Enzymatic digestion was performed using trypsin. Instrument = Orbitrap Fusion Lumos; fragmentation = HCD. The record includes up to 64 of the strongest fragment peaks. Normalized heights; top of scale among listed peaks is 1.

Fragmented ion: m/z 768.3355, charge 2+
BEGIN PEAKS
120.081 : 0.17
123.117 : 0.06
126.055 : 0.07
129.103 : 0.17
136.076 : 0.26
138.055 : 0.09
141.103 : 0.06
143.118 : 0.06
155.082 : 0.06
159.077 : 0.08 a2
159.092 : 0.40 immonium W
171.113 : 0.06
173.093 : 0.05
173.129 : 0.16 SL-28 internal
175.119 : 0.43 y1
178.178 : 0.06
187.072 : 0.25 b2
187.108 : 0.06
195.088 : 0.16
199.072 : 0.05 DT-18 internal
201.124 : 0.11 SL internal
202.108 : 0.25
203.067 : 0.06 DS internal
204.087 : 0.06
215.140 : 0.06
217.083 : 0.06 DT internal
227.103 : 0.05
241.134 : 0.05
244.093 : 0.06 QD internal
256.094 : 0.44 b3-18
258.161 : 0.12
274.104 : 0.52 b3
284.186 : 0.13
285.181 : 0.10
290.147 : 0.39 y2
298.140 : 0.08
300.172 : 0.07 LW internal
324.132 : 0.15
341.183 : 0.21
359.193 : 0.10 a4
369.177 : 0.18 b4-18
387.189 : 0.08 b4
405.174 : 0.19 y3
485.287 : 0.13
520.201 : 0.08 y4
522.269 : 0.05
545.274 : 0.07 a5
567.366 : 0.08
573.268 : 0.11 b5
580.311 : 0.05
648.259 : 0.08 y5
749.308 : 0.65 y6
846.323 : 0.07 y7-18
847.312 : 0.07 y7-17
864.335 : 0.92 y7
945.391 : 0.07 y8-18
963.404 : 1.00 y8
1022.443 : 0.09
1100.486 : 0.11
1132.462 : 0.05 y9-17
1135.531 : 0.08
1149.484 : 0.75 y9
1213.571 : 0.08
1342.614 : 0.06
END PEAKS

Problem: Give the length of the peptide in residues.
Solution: A total of 13 residues.

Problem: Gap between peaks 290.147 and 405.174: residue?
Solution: The gap amounts to 115.027; the matching residue is aspartate (D) at residue mass 115.027.

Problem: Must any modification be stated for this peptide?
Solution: Negative.

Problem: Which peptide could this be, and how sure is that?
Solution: ADSLWVDTQDDDR [99%]

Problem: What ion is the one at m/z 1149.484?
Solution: That's y9 at m/z 1149.484, in other words the last 9 residues (WVDTQDDDR), charge 1+.

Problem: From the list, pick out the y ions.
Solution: y1, y2, y3, y4, y5, y6, y7, y8 and y9.